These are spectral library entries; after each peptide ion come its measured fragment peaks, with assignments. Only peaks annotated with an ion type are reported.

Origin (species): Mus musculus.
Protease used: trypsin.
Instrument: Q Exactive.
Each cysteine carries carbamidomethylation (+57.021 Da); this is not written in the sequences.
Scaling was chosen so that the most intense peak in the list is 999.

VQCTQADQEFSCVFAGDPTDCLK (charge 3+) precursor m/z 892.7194
228.135 82 b2
244.094 79 int(DQ)
260.108 83 int(CV)
276.135 97 int(FAG)
314.135 54 int(DPT)
388.166 91 b3
390.146 50 int(QCT)
420.229 179 y3
617.277 66 b5
688.312 63 b6
733.356 999 y6
905.406 412 y8
976.437 282 y9
1060.436 205 b9
1123.515 417 y10
1222.581 80 y11
Estimated probability: 99%